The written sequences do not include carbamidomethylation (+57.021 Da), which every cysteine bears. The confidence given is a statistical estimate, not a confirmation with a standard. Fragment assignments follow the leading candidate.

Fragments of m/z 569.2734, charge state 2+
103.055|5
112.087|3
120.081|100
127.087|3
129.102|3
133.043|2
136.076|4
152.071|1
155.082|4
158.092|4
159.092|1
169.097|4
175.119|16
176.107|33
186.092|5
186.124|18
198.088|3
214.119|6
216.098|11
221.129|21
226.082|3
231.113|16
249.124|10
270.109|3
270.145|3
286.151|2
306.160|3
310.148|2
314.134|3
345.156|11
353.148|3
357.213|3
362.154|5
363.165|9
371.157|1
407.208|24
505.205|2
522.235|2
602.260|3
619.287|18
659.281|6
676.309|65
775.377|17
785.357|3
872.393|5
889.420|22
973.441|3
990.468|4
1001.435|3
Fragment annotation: 175.119 y1; 306.160 y2; 407.208 y3; 522.235 y4; 619.287 y5; 310.148 y5^2; 676.309 y6; 775.377 y7; 889.420 y8; 990.468 y9; 249.124 b2; 363.165 b3; 158.092 y1-NH3; 505.205 y4-NH3; 602.260 y5-NH3; 659.281 y6-NH3; 872.393 y8-NH3; 973.441 y9-NH3; 231.113 b2-H2O; 345.156 b3-H2O; 221.129 a2; 127.087 int(GP-CO); 155.082 int(GP); 186.124 int(NV-CO); 198.088 int(TN-H2O); 214.119 int(NV); 216.098 int(TN); 270.109 int(GPD); 314.134 int(PDT); 371.157 int(GPDT); 112.087 imm R-NH3; 120.081 imm F
Proposed peptide: FTNVGPDTMR
Assignment confidence: very strong
Elemental formula: C48H76N14O16S
Calculated monoisotopic mass: 1136.5284 Da
Source protein: Fibronectin (FN1, Q28377)
Organism: Equus caballus
Observed mass: 1136.532 Da

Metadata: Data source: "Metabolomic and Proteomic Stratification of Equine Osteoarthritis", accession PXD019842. The sample is from Equus caballus. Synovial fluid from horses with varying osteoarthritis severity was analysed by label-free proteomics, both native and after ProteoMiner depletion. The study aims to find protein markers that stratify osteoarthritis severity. Sample details: material: synovial fluid; extract: ProteoMiner depleted. The peptides come from proteins digested with trypsin. For these measurements the instrument was Q Exactive.